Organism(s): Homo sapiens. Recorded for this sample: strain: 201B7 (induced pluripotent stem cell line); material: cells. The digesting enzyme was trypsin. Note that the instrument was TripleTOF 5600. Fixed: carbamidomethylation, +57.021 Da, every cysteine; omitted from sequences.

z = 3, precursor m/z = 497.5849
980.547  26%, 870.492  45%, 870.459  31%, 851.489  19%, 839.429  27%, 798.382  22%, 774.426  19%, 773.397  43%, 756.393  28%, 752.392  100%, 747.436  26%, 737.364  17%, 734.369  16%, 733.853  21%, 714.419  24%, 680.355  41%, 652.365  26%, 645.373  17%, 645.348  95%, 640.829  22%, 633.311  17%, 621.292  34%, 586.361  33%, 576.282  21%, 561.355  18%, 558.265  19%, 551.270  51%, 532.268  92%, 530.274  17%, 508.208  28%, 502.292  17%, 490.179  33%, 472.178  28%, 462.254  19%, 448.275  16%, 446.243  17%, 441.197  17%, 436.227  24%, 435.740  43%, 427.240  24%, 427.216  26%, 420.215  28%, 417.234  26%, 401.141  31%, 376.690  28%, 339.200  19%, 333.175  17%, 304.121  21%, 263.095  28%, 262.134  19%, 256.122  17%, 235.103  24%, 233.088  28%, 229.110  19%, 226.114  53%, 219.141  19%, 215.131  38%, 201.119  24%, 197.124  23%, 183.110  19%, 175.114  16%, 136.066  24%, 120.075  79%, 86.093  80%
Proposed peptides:
1. EGYSALPQLDIER: very likely, 90%
Chemical formula: C65H103N17O23
Monoisotopic mass: 1489.7413 Da
Bond coverage: 4 of 12
Species: Homo sapiens
Matched peaks:
y4: 532.268
y5: 645.348
y7: 870.459
y7^2: 435.740
b5: 508.208
b6: 621.292
y6-NH3: 756.393
y7-NH3^2: 427.216